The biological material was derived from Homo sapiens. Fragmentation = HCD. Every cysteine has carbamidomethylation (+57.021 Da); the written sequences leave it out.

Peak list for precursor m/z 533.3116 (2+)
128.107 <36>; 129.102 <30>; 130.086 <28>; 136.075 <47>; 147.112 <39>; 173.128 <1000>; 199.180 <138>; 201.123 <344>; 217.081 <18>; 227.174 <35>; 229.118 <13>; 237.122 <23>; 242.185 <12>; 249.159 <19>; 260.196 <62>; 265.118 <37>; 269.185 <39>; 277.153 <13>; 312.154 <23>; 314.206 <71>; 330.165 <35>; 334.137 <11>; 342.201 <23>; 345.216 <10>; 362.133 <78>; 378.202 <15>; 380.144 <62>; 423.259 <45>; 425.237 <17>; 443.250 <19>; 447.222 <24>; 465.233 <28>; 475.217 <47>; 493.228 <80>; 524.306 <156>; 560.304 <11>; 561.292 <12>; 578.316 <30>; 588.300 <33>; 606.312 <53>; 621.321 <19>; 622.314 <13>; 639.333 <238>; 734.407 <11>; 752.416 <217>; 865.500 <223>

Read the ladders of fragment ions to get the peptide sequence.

Taking the precursor at m/z 533.3116 with its charge of 2+, we get a neutral mass of 1064.609 Da.

y series, reading in from the C-terminus, initial value water plus a proton (19.018):
y1 147.112: +128.094 = K
y2 260.196: +113.084 = L/I
y3 423.259: +163.063 = Y
y4 524.306: +101.047 = T
y5 639.333: +115.027 = D
y6 752.416: +113.083 = L/I
y7 865.500: +113.084 = L/I
Difference between MH+ and the last y ion: 200.12 = a gap, perhaps L/I + S, or T + V

b ladder, read from the N-terminal end, beginning with a proton (1.007):
b2 201.123: +200.116 = a gap, perhaps L/I + S, or T + V
b3 314.206: +113.083 = L/I

Combined: [gap 200.116]LLDTYLK. These steps give only the mass of each gap. Leu and Ile weigh the same, so both are written L.

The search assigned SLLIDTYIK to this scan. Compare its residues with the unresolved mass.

200.116 = SL (calculated 200.116)
Whole peptide: calculated 1064.612 Da, measured 1064.609.

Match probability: 0.99
What each peak is: 129.102 = y1-H2O; 130.086 = y1-NH3; 136.075 = immonium Y; 147.112 = y1; 173.128 = a2; 199.180 = LL-CO internal; 201.123 = b2; 217.081 = DT internal; 227.174 = LL internal; 229.118 = ID internal; 237.122 = TY-CO internal; 242.185 = y2-H2O; 249.159 = YI-CO internal; 260.196 = y2; 265.118 = TY internal; 277.153 = YI internal; 312.154 = IDT-H2O internal; 314.206 = b3; 330.165 = IDT internal; 342.201 = LID internal; 362.133 = DTY-H2O internal; 378.202 = TYI internal; 380.144 = DTY internal; 423.259 = y3; 443.250 = LIDT internal; 493.228 = IDTY internal; 524.306 = y4; 621.321 = y5-H2O; 639.333 = y5; 734.407 = y6-H2O; 752.416 = y6; 865.500 = y7